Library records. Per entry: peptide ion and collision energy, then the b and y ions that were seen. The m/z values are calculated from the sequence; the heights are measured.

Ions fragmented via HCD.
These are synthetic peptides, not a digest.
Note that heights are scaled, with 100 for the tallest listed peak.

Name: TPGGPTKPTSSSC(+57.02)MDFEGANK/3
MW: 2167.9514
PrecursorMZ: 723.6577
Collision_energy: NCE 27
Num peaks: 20
147.11 44 y1+
199.11 26 b2+
256.13 18 b3+
261.16 23 y2+
313.15 24 b4+
389.21 33 y4+
518.26 21 y5+
536.22 15 y9++
549.77 16 b12++
629.79 23 b13++
665.33 31 y6+
752.82 38 b15++
780.35 70 y7+
911.39 64 y8+
919.39 13 b18++
928.91 35 y17++
957.42 26 y18++
985.93 100 y19++
1071.42 27 y9+
1158.46 16 y10+

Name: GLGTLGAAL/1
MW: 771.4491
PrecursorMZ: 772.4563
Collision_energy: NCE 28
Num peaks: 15
132.10 2 y1+
171.11 11 b2+
203.14 19 y2+
228.13 11 b3+
274.18 6 y3+
329.18 76 b4+
331.20 19 y4+
442.27 66 b5+
444.28 68 y5+
499.29 22 b6+
545.33 13 y6+
570.32 87 b7+
602.35 25 y7+
641.36 100 b8+
715.43 2 y8+

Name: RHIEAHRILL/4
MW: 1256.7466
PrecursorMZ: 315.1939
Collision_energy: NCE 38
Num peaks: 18
132.10 14 y1+
147.59 30 b2++
204.13 5 b3++
245.19 2 y2+
248.80 2 b6+++
268.65 10 b4++
294.17 100 b2+
300.84 6 b7+++
304.17 3 b5++
372.70 3 b6++
407.25 16 b3+
450.75 5 b7++
514.37 3 y4+
536.29 22 b4+
607.33 21 b5+
651.43 2 y5+
722.47 1 y6+
744.39 6 b6+

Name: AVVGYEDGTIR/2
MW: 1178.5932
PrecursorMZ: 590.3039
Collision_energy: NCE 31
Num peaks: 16
171.11 41 b2+
175.12 4 y1+
270.18 5 b3+
288.20 2 y2+
327.20 4 b4+
389.25 1 y3+
427.21 6 y7++
446.27 24 y4+
490.27 1 b5+
505.25 5 y9++
561.30 20 y5+
690.34 29 y6+
853.41 24 y7+
910.43 100 y8+
1009.49 52 y9+
1108.56 1 y10+

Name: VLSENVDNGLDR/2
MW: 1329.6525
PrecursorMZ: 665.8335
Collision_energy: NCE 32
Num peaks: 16
175.12 17 y1+
213.16 31 b2+
290.15 7 y2+
300.19 6 b3+
403.23 2 y3+
460.25 9 y4+
543.28 3 b5+
574.29 30 y5+
616.30 1 y11++
642.35 2 b6+
689.32 45 y6+
788.39 17 y7+
902.43 30 y8+
1031.48 20 y9+
1118.51 100 y10+
1231.59 8 y11+

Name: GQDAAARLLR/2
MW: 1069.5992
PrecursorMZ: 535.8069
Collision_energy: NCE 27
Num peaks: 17
175.12 34 y1+
186.09 13 b2+
288.20 2 y2+
301.11 8 b3+
350.23 2 y6++
372.15 2 b4+
385.75 100 y7++
401.29 4 y3+
443.27 7 y8++
448.75 1 b9++
557.39 1 y4+
670.33 3 b7+
699.46 2 y6+
770.50 1 y7+
783.41 3 b8+
885.53 2 y8+
896.49 25 b9+

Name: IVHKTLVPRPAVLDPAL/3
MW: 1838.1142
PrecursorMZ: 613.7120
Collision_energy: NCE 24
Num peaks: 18
132.10 23 y1+
203.14 3 y2+
213.16 1 b2+
300.19 22 y3+
350.22 4 b3+
396.26 2 b7++
415.22 2 y4+
478.31 3 b4+
528.30 1 y5+
579.36 2 b5+
606.88 1 b11++
656.42 4 b12++
692.45 1 b6+
712.96 8 b13++
770.47 100 b14++
791.51 3 b7+
819.00 4 b15++
854.52 32 b16++

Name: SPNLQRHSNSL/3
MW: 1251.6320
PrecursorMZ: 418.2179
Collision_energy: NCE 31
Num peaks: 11
110.07 35 Imm-H
132.10 79 y1+
185.09 55 b2+
219.13 56 y2+
417.22 51 b7++
460.74 38 b8++
517.76 100 b9++
583.31 26 y10++
713.37 27 y6+
841.43 35 y7+
954.51 25 y8+

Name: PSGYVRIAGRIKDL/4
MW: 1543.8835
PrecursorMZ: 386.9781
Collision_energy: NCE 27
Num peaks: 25
132.10 9 y1+
185.09 6 b2+
242.11 1 b3+
247.13 4 y2+
330.68 1 b6++
347.89 1 y9+++
351.22 1 y6++
353.20 2 b10+++
375.22 2 y3+
386.74 3 y7++
390.90 1 b11+++
405.18 1 b4+
433.59 6 b12+++
435.27 5 y11+++
443.28 1 y8++
454.27 23 y12+++
471.94 15 b13+++
483.28 100 y13+++
521.33 4 y9++
570.86 17 y10++
652.40 25 y11++
680.91 32 y12++
701.43 3 y6+
772.47 3 y7+
885.55 1 y8+

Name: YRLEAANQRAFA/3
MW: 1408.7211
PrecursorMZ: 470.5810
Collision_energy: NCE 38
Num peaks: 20
237.12 15 y2+
281.65 6 b4++
308.16 2 y3+
317.17 3 b5++
320.17 28 b2+
352.69 1 b6++
433.26 14 b3+
464.26 24 y4+
551.79 85 b9++
562.30 100 b4+
587.31 15 b10++
592.32 33 y5+
633.34 81 b5+
660.84 2 b11++
704.37 25 b6+
706.36 50 y6+
777.40 8 y7+
818.42 10 b7+
848.44 2 y8+
946.47 6 b8+

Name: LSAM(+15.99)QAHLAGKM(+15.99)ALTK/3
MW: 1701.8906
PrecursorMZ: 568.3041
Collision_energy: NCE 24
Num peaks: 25
147.11 7 y1+
201.12 28 b2+
248.16 3 y2+
378.18 4 b7++
418.24 3 y8++
419.20 3 b4+
434.72 6 b8++
470.24 2 b9++
474.78 4 y9++
543.31 7 y10++
578.83 6 y11++
579.32 7 y5+
618.29 2 b6+
636.32 2 b12++
642.86 13 y12++
671.83 4 b13++
716.38 25 y13++
728.38 3 b14++
751.89 99 y14++
755.35 4 b7+
764.43 11 y7+
778.90 3 b15++
795.41 100 y15++
835.47 6 y8+
948.55 2 y9+